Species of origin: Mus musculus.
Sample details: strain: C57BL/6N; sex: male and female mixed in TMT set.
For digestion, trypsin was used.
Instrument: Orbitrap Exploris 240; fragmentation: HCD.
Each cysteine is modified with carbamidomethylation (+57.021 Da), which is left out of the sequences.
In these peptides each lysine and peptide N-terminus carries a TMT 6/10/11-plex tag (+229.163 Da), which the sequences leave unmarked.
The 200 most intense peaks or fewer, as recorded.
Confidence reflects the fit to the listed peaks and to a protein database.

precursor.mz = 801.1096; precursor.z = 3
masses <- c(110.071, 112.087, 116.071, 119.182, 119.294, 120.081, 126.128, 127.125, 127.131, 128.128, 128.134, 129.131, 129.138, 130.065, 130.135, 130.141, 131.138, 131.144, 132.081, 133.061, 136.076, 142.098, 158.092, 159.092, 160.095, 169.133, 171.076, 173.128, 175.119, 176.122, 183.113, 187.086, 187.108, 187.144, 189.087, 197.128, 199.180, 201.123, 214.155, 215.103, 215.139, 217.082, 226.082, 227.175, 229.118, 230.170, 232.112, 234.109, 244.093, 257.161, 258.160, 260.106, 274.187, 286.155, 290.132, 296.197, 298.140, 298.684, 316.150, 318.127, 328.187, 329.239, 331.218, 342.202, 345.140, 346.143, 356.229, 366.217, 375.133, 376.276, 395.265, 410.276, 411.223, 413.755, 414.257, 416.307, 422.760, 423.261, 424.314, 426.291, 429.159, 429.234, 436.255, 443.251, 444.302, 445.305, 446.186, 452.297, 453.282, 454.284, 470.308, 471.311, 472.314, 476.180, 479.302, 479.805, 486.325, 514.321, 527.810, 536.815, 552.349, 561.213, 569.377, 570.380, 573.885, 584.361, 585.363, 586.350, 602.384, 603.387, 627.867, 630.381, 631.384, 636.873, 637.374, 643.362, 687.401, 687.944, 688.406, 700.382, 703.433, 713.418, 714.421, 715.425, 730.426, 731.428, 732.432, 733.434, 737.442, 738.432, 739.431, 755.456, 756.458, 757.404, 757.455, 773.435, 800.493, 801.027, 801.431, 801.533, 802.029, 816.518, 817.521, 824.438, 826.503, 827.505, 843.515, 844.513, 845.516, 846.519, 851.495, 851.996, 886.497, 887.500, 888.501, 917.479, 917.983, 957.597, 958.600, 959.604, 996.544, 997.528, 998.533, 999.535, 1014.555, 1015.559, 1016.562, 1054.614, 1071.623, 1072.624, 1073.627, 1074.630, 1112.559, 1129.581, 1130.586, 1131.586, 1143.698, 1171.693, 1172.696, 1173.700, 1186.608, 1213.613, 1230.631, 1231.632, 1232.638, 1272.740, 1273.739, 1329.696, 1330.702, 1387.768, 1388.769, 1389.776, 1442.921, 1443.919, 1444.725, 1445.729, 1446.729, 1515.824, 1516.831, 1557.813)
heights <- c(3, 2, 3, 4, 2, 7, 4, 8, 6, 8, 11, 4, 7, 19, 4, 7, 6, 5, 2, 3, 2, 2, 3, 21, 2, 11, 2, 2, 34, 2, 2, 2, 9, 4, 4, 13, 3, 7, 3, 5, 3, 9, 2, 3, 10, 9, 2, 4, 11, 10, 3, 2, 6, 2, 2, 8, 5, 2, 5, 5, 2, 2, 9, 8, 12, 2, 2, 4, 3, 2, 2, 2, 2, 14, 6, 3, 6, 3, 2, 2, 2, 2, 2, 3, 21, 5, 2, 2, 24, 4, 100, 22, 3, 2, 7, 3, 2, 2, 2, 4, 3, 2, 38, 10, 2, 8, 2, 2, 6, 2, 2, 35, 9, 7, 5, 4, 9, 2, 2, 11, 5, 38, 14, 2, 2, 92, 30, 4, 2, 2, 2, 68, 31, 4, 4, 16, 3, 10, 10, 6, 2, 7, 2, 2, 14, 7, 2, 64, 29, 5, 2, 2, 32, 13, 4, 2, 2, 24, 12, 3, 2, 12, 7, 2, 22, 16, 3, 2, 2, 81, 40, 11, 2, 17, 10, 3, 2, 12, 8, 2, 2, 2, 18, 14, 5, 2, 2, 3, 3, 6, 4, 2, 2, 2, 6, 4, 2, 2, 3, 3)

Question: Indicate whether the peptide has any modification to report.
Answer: None to report.

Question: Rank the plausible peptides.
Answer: TLWTILDVTDQMWVPVVR (secure, 99%)

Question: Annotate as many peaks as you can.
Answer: {"112.087": "Imm-R-NH3", "126.128": "reporter ion", "127.125": "reporter ion", "127.131": "reporter ion", "128.128": "reporter ion", "128.134": "reporter ion", "129.131": "reporter ion", "129.138": "reporter ion", "130.135": "reporter ion", "130.141": "reporter ion", "131.138": "reporter ion", "131.144": "reporter ion", "158.092": "y1-NH3+", "159.092": "Imm-W", "160.095": "Imm-W 13C", "169.133": "internal-VP-CO", "173.128": "internal-VT-CO", "175.119": "y1+", "176.122": "y1+ 13C", "183.113": "internal-VT-H2O", "187.108": "internal-DV-CO", "187.144": "internal-TI-CO", "189.087": "internal-TD-CO", "197.128": "internal-VP", "199.180": "internal-IL-CO", "201.123": "internal-VT", "215.103": "internal-DV", "215.139": "internal-TI", "217.082": "internal-TD", "227.175": "internal-IL", "229.118": "internal-LD", "230.170": "whole tag", "232.112": "internal-QM-CO", "244.093": "internal-DQ", "257.161": "y2-NH3+", "258.160": "internal-WV-CO", "260.106": "internal-QM", "274.187": "y2+", "286.155": "internal-WV", "290.132": "internal-MW-CO", "296.197": "internal-VPV", "298.140": "internal-DVT-H2O", "316.150": "internal-DVT", "318.127": "internal-MW", "328.187": "internal-LDV", "331.218": "b1+", "342.202": "internal-ILD", "345.140": "internal-TDQ", "346.143": "internal-TDQ 13C", "356.229": "y3-NH3+", "375.133": "internal-DQM", "395.265": "internal-VPVV", "416.307": "a2+", "426.291": "b2-H2O+", "429.234": "internal-LDVT", "443.251": "internal-TILD", "444.302": "b2+", "445.305": "b2+ 13C", "446.186": "internal-QMW", "452.297": "y4-H2O+", "453.282": "y4-NH3+", "454.284": "y4-NH3+ 13C", "470.308": "y4+", "471.311": "y4+ 13C", "472.314": "y4+ 13C2", "476.180": "internal-TDQM", "552.349": "y5-NH3+", "561.213": "internal-DQMW", "569.377": "y5+", "570.380": "y5+ 13C", "602.384": "a3+", "603.387": "a3+ 13C", "630.381": "b3+", "631.384": "b3+ 13C", "703.433": "a4+", "713.418": "b4-H2O+", "714.421": "b4-H2O+ 13C", "715.425": "b4-H2O+ 13C2", "731.428": "b4+", "732.432": "b4+ 13C", "733.434": "b4+ 13C2", "738.432": "y6-NH3+", "755.456": "y6+", "756.458": "y6+ 13C", "757.455": "y6+ 13C2", "816.518": "a5+", "817.521": "a5+ 13C", "826.503": "b5-H2O+", "827.505": "b5-H2O+ 13C", "844.513": "b5+", "845.516": "b5+ 13C", "846.519": "b5+ 13C2", "886.497": "y7+", "887.500": "y7+ 13C", "888.501": "y7+ 13C2", "957.597": "b6+", "958.600": "b6+ 13C", "959.604": "b6+ 13C2", "997.528": "y8-NH3+", "998.533": "y8-NH3+ 13C", "999.535": "y8-NH3+ 13C2", "1014.555": "y8+", "1015.559": "y8+ 13C", "1016.562": "y8+ 13C2", "1054.614": "b7-H2O+", "1072.624": "b7+", "1073.627": "b7+ 13C", "1074.630": "b7+ 13C2", "1112.559": "y9-NH3+", "1129.581": "y9+", "1130.586": "y9+ 13C", "1131.586": "y9+ 13C2", "1143.698": "a8+", "1171.693": "b8+", "1172.696": "b8+ 13C", "1173.700": "b8+ 13C2", "1213.613": "y10-NH3+", "1230.631": "y10+", "1231.632": "y10+ 13C", "1232.638": "y10+ 13C2", "1272.740": "b9+", "1273.739": "b9+ 13C", "1329.696": "y11+", "1330.702": "y11+ 13C", "1387.768": "b10+", "1388.769": "b10+ 13C", "1389.776": "b10+ 13C2", "1444.725": "y12+", "1445.729": "y12+ 13C", "1446.729": "y12+ 13C2", "1515.824": "b11+", "1516.831": "b11+ 13C", "1557.813": "y13+"}

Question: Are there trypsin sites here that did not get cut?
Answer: None.

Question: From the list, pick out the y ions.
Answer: y1, y2, y4, y5, y6, y7, y8, y9, y10, y11, y12 and y13.